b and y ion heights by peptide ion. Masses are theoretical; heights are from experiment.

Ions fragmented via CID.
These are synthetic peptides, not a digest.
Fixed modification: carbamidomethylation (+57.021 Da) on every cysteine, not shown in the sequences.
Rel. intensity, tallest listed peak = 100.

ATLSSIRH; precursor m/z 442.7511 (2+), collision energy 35
(156.077, 68)[y1] (173.092, 12)[b2]
(286.176, 14)[b3] (300.167, 6)[y5++]
(312.178, 32)[y2] (356.709, 100)[y6++]
(365.216, 7)[b7++] (373.208, 40)[b4]
(407.233, 30)[y7++] (425.262, 77)[y3]
(460.240, 5)[b5] (512.294, 37)[y4]
(573.324, 15)[b6] (599.326, 93)[y5]
(712.410, 36)[y6] (729.425, 70)[b7]

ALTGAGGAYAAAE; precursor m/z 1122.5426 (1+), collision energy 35
(528.278, 6)[b7] (599.315, 11)[b8]
(652.294, 14)[y7] (709.315, 11)[y8]
(762.378, 44)[b9] (833.415, 94)[b10]
(837.374, 14)[y10] (904.452, 100)[b11]
(938.421, 39)[y11] (1051.505, 6)[y12]

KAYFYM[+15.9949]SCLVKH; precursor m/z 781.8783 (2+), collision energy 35
(284.172, 9)[y2] (363.203, 5)[b3]
(383.240, 4)[y3] (496.324, 3)[y4]
(510.271, 10)[b4] (527.246, 3)[y8++]
(534.220, 2)[b8++] (590.762, 1)[b9++]
(600.781, 5)[y9++] (640.296, 2)[b10++]
(656.355, 5)[y5] (673.334, 13)[b5]
(682.312, 34)[y10++] (704.344, 6)[b11++]
(717.831, 34)[y11++] (743.387, 13)[y6]
(820.370, 6)[b6] (890.422, 12)[y7]
(907.402, 3)[b7] (1053.486, 18)[y8]
(1067.432, 4)[b8] (1180.517, 20)[b9]
(1200.554, 13)[y9] (1279.585, 85)[b10]
(1363.617, 6)[y10] (1407.680, 100)[b11]
(1434.654, 4)[y11]

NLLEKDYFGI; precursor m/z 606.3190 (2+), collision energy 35
(189.123, 10)[y2] (228.134, 29)[b2]
(336.192, 12)[y3] (341.218, 41)[b3]
(438.727, 1)[b7++] (470.261, 22)[b4]
(492.755, 13)[y8++] (499.255, 6)[y4]
(512.261, 5)[b8++] (540.772, 34)[b9++]
(549.297, 9)[y9++] (598.356, 37)[b5]
(713.383, 4)[b6] (742.377, 25)[y6]
(871.420, 84)[y7] (876.446, 16)[b7]
(984.504, 100)[y8] (1023.515, 37)[b8]
(1080.536, 19)[b9] (1097.588, 1)[y9]

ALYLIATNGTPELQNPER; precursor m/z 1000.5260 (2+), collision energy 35
(348.192, 1)[b3] (401.214, 9)[y3]
(461.276, 3)[b4] (515.257, 11)[y4]
(570.786, 2)[y10++] (574.360, 5)[b5]
(643.316, 7)[y5] (645.397, 5)[b6]
(746.445, 4)[b7] (756.400, 6)[y6]
(770.392, 1)[y14++] (826.934, 3)[y15++]
(860.488, 6)[b8] (885.442, 2)[y7]
(908.465, 2)[y16++] (917.509, 4)[b9]
(965.007, 4)[y17++] (982.495, 100)[y8]
(1018.557, 14)[b10] (1083.543, 7)[y9]
(1140.564, 16)[y10] (1244.652, 3)[b12]
(1254.607, 6)[y11] (1355.655, 9)[y12]
(1357.736, 4)[b13] (1426.692, 9)[y13]
(1485.795, 9)[b14] (1539.776, 2)[y14]
(1599.838, 8)[b15] (1825.933, 2)[b17]

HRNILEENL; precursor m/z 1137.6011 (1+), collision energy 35
(375.187, 5)[y3] (408.210, 5)[b3]
(504.230, 49)[y4] (521.294, 3)[b4]
(617.314, 44)[y5] (634.378, 9)[b5]
(730.398, 12)[y6] (763.421, 36)[b6]
(844.441, 7)[y7] (892.464, 100)[b7]
(1006.506, 60)[b8]